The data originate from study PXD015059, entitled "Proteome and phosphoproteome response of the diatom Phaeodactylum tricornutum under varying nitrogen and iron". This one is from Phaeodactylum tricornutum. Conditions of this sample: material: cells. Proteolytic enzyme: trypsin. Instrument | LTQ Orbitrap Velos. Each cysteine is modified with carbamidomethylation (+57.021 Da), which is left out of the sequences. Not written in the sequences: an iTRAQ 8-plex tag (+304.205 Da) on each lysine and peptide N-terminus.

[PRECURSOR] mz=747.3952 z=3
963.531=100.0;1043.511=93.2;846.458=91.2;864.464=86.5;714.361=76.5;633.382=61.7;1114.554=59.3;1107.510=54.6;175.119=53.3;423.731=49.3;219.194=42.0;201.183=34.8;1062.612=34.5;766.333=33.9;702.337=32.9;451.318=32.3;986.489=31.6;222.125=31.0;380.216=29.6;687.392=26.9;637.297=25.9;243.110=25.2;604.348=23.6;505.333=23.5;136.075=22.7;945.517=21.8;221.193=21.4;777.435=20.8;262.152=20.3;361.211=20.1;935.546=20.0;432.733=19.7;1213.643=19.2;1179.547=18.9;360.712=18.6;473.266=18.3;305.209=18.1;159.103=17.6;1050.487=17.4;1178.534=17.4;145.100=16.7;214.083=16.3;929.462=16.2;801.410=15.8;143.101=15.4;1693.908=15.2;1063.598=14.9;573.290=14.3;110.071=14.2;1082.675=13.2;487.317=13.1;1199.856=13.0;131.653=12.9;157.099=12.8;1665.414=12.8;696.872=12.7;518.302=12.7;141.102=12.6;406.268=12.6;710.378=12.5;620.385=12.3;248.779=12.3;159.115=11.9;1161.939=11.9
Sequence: SLQSGSVVAGGGAVEM(ox)EVSR, probability 90%
Protein match: T-complex protein 1 subunit eta (PHATRDRAFT_37131, B7G279) | Order not shown by the fragments: S1-L2, S4-G5, G11-V14, M16-V18
Interpreted peaks:
175.119	y(1)
243.110	int. AGGG
262.152	y(2)
487.317	b(2)-H2O
505.333	b(2)
633.382	b(3)
637.297	y(5)
702.337	y(6)-CH4SO
766.333	y(6)
777.435	b(5)
801.410	y(7)-CH4SO
846.458	b(6)-H2O
864.464	b(6)
929.462	y(9)-CH4SO
935.546	a(7)
945.517	b(7)-H2O
963.531	b(7)
986.489	y(10)-CH4SO
1043.511	y(11)-CH4SO
1050.487	y(10)
1062.612	b(8)
1107.510	y(11)
1114.554	y(12)-CH4SO
1178.534	y(12)
1179.547	y(12) 13C